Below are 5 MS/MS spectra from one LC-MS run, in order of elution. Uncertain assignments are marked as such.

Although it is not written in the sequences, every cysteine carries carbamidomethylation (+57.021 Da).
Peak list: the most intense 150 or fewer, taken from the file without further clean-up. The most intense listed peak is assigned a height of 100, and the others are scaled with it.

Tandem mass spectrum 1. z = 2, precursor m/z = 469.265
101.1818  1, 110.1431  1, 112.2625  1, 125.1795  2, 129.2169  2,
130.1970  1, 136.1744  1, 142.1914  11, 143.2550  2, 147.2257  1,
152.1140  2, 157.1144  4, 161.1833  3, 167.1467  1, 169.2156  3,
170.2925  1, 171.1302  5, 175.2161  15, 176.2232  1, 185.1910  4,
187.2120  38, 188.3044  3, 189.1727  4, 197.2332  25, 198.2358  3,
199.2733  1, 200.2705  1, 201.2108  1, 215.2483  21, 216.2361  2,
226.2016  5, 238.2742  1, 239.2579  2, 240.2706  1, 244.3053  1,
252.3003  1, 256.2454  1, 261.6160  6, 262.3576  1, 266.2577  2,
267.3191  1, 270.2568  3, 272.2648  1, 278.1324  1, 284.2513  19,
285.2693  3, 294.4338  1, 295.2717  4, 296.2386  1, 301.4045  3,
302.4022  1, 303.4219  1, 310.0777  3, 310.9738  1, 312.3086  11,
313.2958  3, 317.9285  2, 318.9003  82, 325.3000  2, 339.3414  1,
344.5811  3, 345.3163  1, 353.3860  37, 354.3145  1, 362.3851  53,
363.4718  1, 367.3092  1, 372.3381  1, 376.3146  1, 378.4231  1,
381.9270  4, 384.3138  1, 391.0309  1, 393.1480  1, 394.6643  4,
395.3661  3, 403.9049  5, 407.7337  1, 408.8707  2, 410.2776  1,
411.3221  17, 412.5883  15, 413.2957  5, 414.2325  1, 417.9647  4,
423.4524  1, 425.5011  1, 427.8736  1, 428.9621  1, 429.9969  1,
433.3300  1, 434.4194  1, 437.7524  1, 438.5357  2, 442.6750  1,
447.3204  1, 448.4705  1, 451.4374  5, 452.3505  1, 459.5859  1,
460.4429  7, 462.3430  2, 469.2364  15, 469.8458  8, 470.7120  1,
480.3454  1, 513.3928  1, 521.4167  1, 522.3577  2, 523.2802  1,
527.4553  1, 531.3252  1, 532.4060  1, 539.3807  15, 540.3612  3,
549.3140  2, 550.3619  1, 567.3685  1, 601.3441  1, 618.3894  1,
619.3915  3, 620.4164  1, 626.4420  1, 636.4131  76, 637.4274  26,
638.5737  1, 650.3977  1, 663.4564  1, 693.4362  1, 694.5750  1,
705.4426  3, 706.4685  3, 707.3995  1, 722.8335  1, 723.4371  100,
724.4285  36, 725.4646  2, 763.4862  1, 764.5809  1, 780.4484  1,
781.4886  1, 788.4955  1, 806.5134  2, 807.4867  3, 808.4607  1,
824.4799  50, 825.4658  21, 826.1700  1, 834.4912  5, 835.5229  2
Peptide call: ITSPQVHR
Conf.: 0.60
Measured neutral mass: 936.515 Da
Fragment annotation: nothing assigned

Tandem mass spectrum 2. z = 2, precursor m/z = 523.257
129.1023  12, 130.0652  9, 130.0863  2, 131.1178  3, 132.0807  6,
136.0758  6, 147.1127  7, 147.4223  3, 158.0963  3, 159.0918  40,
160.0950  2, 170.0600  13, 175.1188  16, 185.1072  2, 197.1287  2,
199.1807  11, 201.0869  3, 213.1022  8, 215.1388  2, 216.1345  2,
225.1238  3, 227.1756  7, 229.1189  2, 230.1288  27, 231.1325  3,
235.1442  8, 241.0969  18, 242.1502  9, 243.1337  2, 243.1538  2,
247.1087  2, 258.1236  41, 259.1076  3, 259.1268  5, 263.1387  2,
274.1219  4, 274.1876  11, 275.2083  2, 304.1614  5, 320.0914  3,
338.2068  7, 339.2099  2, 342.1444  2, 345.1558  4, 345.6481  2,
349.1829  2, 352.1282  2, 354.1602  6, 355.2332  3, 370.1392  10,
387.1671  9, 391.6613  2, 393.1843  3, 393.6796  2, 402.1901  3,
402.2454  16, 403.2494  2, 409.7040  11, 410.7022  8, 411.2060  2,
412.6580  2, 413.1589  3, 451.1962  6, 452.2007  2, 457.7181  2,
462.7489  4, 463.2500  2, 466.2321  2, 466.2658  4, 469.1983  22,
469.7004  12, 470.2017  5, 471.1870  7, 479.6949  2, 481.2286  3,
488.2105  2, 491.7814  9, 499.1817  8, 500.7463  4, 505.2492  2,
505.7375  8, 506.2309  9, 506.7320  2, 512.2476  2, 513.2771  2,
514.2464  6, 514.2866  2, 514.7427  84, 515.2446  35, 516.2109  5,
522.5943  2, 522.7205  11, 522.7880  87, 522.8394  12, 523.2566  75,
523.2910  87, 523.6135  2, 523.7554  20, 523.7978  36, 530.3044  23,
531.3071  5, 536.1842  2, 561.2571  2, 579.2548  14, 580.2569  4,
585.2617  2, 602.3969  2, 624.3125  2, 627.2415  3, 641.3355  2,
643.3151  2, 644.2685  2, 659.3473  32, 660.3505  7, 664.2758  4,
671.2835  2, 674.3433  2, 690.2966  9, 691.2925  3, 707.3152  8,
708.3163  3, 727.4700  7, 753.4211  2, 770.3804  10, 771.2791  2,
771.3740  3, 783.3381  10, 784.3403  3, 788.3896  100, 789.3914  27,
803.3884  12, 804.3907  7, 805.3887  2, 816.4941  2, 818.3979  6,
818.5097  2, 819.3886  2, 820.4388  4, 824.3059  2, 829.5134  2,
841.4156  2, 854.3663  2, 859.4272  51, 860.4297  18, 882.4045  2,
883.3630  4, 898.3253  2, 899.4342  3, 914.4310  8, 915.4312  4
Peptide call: WAEEQQVR
Conf.: 0.99
Modified residues: none; Measured neutral mass: 1044.499 Da
Fragment annotation: 159.0918 imm(W) | 160.0950 imm(W) isotope | 175.1188 y1 | 201.0869 internal AE | 230.1288 a2 | 231.1325 a2 isotope | 258.1236 b2 | 259.1268 b2 isotope | 274.1876 y2 | 387.1671 b3 | 402.2454 y3 | 403.2494 y3 isotope | 488.2105 a4 | 513.2771 y4-NH3 | 514.2464 precursor-H2O++ | 514.7427 precursor-NH3++ | 515.2446 precursor-NH3++ isotope | 516.2109 b4 | 523.2566 precursor++ | 523.7554 precursor++ isotope | 530.3044 y4 | 531.3071 y4 isotope | 627.2415 b5-NH3 | 641.3355 y5-H2O | 644.2685 b5 | 659.3473 y5 | 660.3505 y5 isotope | 770.3804 y6-H2O | 788.3896 y6 | 789.3914 y6 isotope | 841.4156 y7-H2O | 854.3663 b7-NH3 | 859.4272 y7 | 860.4297 y7 isotope

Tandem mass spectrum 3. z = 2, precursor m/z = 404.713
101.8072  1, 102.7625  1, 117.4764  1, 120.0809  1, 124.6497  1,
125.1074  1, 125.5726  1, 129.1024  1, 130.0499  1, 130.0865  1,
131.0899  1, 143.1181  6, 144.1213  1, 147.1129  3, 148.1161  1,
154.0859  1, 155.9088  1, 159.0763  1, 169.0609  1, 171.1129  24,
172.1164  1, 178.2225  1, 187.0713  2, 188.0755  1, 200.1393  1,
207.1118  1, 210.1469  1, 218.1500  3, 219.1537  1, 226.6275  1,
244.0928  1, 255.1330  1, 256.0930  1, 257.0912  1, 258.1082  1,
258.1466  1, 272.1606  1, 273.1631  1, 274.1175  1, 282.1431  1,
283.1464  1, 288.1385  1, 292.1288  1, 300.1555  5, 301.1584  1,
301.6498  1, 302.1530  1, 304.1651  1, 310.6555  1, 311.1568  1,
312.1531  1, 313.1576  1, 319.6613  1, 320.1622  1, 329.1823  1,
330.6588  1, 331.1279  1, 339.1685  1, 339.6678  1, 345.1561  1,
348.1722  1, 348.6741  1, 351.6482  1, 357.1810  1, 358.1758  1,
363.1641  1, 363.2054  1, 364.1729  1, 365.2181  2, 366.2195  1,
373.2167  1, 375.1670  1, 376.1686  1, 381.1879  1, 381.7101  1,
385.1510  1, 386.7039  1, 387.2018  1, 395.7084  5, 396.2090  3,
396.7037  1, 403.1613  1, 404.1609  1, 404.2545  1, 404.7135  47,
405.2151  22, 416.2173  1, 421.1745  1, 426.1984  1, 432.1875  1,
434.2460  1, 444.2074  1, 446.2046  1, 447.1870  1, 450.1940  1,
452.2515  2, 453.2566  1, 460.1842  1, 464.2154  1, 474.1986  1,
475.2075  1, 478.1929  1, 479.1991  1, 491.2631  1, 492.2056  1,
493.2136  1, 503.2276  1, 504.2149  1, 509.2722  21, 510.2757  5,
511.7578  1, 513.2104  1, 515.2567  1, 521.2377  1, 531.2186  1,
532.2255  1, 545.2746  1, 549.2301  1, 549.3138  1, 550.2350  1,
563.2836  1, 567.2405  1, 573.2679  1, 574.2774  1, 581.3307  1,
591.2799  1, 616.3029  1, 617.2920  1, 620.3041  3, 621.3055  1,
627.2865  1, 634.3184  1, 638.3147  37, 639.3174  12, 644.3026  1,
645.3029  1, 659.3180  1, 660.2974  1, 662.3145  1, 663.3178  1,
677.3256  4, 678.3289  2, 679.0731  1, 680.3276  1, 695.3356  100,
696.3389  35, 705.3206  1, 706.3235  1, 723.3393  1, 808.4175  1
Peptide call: LGEGSFAK
Conf.: 0.99
Modified residues: none; Measured neutral mass: 807.411 Da
Fragment annotation: 120.0809 imm(F) | 129.1024 y1-H2O | 130.0865 y1-NH3 | 131.0899 y1-NH3 isotope | 143.1181 a2 | 144.1213 a2 isotope | 147.1129 y1 | 148.1161 y1 isotope | 159.0763 internal GE-CO | 169.0609 internal GE-H2O | 171.1129 b2 | 172.1164 b2 isotope | 187.0713 internal GE | 188.0755 internal GE isotope | 200.1393 y2-H2O | 218.1500 y2 | 219.1537 y2 isotope | 226.6275 y4++ | 244.0928 internal GEG | 272.1606 a3 | 273.1631 a3 isotope | 274.1175 internal GSF-H2O | 282.1431 b3-H2O | 292.1288 internal GSF | 300.1555 b3 | 301.1584 b3 isotope | 310.6555 y6-H2O++ | 311.1568 y6-H2O++ isotope | 319.6613 y6++ | 320.1622 y6++ isotope | 329.1823 a4 | 331.1279 internal GEGS | 339.1685 b4-H2O | 348.1722 y7++ | 348.6741 y7++ isotope | 357.1810 b4 | 363.1641 internal GSFA | 365.2181 y3 | 366.2195 y3 isotope | 395.7084 precursor-H2O++ | 396.2090 precursor-H2O++ isotope | 404.7135 precursor++ | 405.2151 precursor++ isotope | 416.2173 a5 | 421.1745 internal EGSF | 426.1984 b5-H2O | 444.2074 b5 | 452.2515 y4 | 453.2566 y4 isotope | 491.2631 y5-H2O | 509.2722 y5 | 510.2757 y5 isotope | 563.2836 a6 | 573.2679 b6-H2O | 591.2799 b6 | 620.3041 y6-H2O | 621.3055 y6-H2O isotope | 634.3184 a7 | 638.3147 y6 | 639.3174 y6 isotope | 644.3026 b7-H2O | 645.3029 b7-H2O isotope | 662.3145 b7 | 663.3178 b7 isotope | 677.3256 y7-H2O | 678.3289 y7-H2O isotope | 695.3356 y7 | 696.3389 y7 isotope | 808.4175 precursor

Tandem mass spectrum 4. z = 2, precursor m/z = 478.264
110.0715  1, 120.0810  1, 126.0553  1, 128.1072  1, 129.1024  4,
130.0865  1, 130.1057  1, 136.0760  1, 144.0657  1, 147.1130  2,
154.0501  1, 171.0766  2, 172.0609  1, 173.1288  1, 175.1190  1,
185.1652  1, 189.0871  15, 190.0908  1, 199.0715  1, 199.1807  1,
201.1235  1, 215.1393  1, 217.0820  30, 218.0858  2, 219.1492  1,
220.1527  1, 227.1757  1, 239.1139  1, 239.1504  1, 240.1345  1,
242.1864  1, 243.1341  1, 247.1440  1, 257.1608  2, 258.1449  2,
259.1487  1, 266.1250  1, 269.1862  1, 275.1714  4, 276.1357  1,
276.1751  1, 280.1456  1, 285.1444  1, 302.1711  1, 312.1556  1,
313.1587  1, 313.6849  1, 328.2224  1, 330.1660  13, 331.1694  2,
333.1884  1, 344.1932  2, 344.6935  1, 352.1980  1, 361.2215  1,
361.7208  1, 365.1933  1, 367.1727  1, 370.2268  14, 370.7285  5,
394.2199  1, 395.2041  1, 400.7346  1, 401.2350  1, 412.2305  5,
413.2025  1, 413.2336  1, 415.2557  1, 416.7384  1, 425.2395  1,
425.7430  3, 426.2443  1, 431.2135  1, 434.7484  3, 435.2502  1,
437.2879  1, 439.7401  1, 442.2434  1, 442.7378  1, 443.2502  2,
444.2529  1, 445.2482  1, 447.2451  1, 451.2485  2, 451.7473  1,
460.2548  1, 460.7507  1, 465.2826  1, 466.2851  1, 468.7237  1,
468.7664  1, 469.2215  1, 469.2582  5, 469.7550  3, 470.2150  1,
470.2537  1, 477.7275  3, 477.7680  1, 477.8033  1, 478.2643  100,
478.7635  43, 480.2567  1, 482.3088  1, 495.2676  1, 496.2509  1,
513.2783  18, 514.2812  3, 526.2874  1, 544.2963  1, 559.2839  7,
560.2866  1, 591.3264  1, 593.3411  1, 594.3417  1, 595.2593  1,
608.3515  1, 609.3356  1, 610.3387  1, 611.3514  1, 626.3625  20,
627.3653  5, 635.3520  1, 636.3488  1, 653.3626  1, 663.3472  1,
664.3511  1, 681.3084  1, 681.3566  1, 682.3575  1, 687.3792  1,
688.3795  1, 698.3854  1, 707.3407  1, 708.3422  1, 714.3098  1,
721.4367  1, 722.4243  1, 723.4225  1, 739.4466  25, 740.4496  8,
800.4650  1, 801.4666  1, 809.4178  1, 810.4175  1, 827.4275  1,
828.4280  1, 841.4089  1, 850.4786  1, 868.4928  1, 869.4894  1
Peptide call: SELLTHQK
Conf.: 0.99
Modified residues: none; Measured neutral mass: 954.513 Da
Fragment annotation: 110.0715 imm(H) | 129.1024 y1-H2O | 130.0865 y1-NH3 | 130.1057 y1-H2O isotope | 147.1130 y1 | 189.0871 a2 | 190.0908 a2 isotope | 199.0715 b2-H2O | 199.1807 internal LL-CO | 215.1393 internal LT | 217.0820 b2 | 218.0858 b2 isotope | 227.1757 internal LL | 239.1139 internal TH | 243.1341 internal EL | 257.1608 y2-H2O | 258.1449 y2-NH3 | 259.1487 y2-NH3 isotope | 266.1250 internal HQ | 275.1714 y2 | 276.1751 y2 isotope | 302.1711 a3 | 312.1556 b3-H2O | 313.1587 b3-H2O isotope | 313.6849 y5++ | 328.2224 internal LLT | 330.1660 b3 | 331.1694 b3 isotope | 352.1980 internal LTH | 361.2215 y6-H2O++ | 361.7208 y6-H2O++ isotope | 367.1727 internal THQ | 370.2268 y6++ | 370.7285 y6++ isotope | 394.2199 y3-H2O | 395.2041 y3-NH3 | 412.2305 y3 | 413.2336 y3 isotope | 415.2557 a4 | 425.2395 b4-H2O | 425.7430 y7-H2O++ | 426.2443 y7-H2O++ isotope | 434.7484 y7++ | 435.2502 y7++ isotope | 443.2502 b4 | 444.2529 b4 isotope | 465.2826 internal LLTH | 466.2851 internal LLTH isotope | 469.2582 precursor-H2O++ | 478.2643 precursor++ | 478.7635 precursor++ isotope | 480.2567 internal LTHQ | 495.2676 y4-H2O | 496.2509 y4-NH3 | 513.2783 y4 | 514.2812 y4 isotope | 526.2874 b5-H2O | 544.2963 b5 | 608.3515 y5-H2O | 609.3356 y5-NH3 | 610.3387 y5-NH3 isotope | 626.3625 y5 | 627.3653 y5 isotope | 653.3626 a6 | 663.3472 b6-H2O | 664.3511 b6-H2O isotope | 681.3566 b6 | 682.3575 b6 isotope | 721.4367 y6-H2O | 722.4243 y6-NH3 | 723.4225 y6-NH3 isotope | 739.4466 y6 | 740.4496 y6 isotope | 809.4178 b7 | 810.4175 b7 isotope | 850.4786 y7-H2O | 868.4928 y7 | 869.4894 y7 isotope

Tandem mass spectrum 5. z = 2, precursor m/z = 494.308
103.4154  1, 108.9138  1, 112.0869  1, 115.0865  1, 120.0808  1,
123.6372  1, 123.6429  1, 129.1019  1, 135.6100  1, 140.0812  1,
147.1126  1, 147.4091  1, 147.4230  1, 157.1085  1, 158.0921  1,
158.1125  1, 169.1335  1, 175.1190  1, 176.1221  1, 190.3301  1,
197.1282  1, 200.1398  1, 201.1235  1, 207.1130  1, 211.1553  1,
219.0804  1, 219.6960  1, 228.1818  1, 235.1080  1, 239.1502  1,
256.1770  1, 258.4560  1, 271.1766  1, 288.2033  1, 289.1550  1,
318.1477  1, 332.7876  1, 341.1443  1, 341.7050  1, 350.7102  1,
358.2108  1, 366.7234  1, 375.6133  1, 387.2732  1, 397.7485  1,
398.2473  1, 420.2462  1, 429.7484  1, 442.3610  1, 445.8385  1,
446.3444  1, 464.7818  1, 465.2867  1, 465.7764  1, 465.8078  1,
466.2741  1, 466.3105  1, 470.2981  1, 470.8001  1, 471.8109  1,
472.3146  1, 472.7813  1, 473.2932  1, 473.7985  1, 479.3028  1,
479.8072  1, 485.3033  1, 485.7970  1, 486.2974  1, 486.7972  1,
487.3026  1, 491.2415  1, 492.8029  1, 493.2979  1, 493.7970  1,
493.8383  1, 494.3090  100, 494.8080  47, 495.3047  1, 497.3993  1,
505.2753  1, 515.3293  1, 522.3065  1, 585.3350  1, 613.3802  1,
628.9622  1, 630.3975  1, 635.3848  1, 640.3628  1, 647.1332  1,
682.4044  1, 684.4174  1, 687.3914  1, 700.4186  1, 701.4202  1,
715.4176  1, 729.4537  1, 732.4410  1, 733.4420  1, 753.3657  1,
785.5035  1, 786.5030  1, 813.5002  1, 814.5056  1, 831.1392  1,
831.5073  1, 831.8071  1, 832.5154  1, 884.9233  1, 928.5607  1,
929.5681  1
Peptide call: RVPLFSLR
Conf.: 0.99
Modified residues: none; Measured neutral mass: 986.601 Da
Fragment annotation: 112.0869 imm(R-NH3) | 120.0808 imm(F) | 157.1085 y1-H2O | 158.0921 y1-NH3 | 158.1125 y1-H2O isotope | 169.1335 internal VP-CO | 175.1190 y1 | 176.1221 y1 isotope | 197.1282 internal VP | 201.1235 internal SL | 207.1130 internal FS-CO | 228.1818 a2 | 235.1080 internal FS | 239.1502 b2-NH3 | 256.1770 b2 | 271.1766 y2-NH3 | 288.2033 y2 | 341.7050 b6-H2O++ | 350.7102 b6++ | 358.2108 y3-NH3 | 366.7234 y6++ | 398.2473 b7-H2O++ | 466.3105 b4 | 485.3033 precursor-H2O++ | 485.7970 precursor-NH3++ | 486.2974 precursor-NH3++ isotope | 486.7972 precursor-NH3++ 2nd isotope | 487.3026 precursor-NH3++ 3rd isotope | 494.3090 precursor++ | 494.8080 precursor++ isotope | 505.2753 y4-NH3 | 522.3065 y4 | 613.3802 b5 | 635.3848 y5 | 682.4044 b6-H2O | 700.4186 b6 | 701.4202 b6 isotope | 715.4176 y6-NH3 | 732.4410 y6 | 733.4420 y6 isotope | 785.5035 a7 | 786.5030 a7 isotope | 813.5002 b7 | 814.5056 b7 isotope | 831.5073 y7 | 832.5154 y7 isotope

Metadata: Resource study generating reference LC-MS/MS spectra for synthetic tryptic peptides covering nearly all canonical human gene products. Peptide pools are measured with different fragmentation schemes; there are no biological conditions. Experimental condition: run type: standard. The technique used to fragment the peptides was HCD. The peptides are synthetic standards.